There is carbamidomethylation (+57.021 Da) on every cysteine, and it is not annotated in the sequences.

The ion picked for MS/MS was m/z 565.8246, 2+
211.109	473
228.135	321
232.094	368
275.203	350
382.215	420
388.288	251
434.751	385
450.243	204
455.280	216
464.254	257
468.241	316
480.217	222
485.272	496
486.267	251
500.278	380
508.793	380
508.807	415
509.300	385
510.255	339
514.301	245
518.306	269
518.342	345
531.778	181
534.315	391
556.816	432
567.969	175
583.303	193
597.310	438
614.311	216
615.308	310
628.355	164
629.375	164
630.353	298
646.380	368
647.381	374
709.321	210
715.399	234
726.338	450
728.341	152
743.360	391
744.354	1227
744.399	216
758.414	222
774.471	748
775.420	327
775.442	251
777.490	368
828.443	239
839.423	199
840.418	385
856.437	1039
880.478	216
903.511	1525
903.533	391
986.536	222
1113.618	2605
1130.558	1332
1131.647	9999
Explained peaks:
mz,ion
275.203,y2+
388.288,y3+
646.380,y5+
774.471,y6+
903.511,y7+
508.807,y8++
228.135,b2+
485.272,b4+
614.311,b5+
743.360,b6+
856.437,b7+
628.355,y5-H2O+
211.109,b2-NH3+
468.241,b4-NH3+
726.338,b6-NH3+
839.423,b7-NH3+
828.443,a7+
556.816,p-H2O++
Ranked matches:
* NLEKEEIKK, probability 99%
PTMs: none; Elemental formula: C49H87N13O17; Calculated mass: 1129.6343 Da; Cleavages seen: 7 of 8

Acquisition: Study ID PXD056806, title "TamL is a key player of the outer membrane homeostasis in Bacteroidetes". The sample was prepared from Flavobacterium johnsoniae. Sample conditions: medium: CYE medium. Cleavage enzyme: trypsin. Source instrument: timsTOF Pro.